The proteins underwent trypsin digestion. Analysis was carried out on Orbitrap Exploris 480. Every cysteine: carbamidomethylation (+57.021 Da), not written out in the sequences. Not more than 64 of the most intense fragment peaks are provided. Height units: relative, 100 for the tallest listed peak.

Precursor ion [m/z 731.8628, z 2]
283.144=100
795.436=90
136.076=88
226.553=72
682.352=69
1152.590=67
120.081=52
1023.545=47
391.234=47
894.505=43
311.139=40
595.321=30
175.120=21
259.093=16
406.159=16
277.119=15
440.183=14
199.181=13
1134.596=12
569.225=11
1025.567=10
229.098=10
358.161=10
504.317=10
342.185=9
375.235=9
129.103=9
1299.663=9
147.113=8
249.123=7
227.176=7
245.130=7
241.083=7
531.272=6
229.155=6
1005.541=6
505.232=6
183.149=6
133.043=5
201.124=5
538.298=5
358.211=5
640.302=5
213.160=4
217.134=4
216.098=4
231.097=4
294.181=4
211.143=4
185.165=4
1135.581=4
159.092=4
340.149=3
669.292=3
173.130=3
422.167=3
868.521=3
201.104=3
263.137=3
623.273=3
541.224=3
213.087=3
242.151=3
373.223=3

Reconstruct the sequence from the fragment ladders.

The 2+ precursor ion, m/z 731.8628, has neutral mass 1461.711 Da.

The y-ion series, read from the C-terminus, with a start of 19.018 (water plus a proton):
y1 175.120: +156.102 = R
y3 375.235: +200.115 = a gap that may be L/I + S, or T + V (this step gives no order)
y4 538.298: +163.063 = Y
y5 595.321: +57.023 = G
y6 682.352: +87.031 = S
y7 795.436: +113.084 = L/I
y8 894.505: +99.069 = V
y9 1023.545: +129.040 = E
y10 1152.590: +129.045 = E
y11 1299.663: +147.073 = F
How far from the last y ion to MH+? 163.06 = Y

b series from the N-terminal end, starting value H+ (1.007):
b2 311.139: +310.132 = a gap that may be F + Y (this step gives no order)
b3 440.183: +129.044 = E
b4 569.225: +129.042 = E

What the steps support is YFEEVLSGY<gap 200.115>R; they leave the rest open. I and L are not distinguished.

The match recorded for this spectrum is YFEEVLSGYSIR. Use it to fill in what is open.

The gap of 200.115 is SI, calculated 200.116.
Total: 1461.714 Da calculated, 1461.711 Da from the precursor.

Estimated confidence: 99%
Fragment assignments: 283.144 [a2] | 795.436 [y7] | 136.076 [imm(Y)] | 682.352 [y6] | 1152.590 [y10] | 120.081 [imm(F)] | 1023.545 [y9] | 894.505 [y8] | 311.139 [b2] | 595.321 [y5] | 175.120 [y1] | 259.093 [internal EE] | 406.159 [internal FEE] | 277.119 [internal FE] | 440.183 [b3] | 569.225 [b4] | 358.161 [internal EEV] | 375.235 [y3] | 1299.663 [y11] | 249.123 [internal FE-28] | 241.083 [internal EE-18] | 1005.541 [y9-18] | 505.232 [internal FEEV] | 201.124 [internal LS] | 538.298 [y4] | 358.211 [y3-17] | 213.160 [internal VL] | 231.097 [internal EE-28] | 185.165 [internal VL-28] | 340.149 [internal EEV-18] | 173.130 [internal LS-28] | 422.167 [b3-18]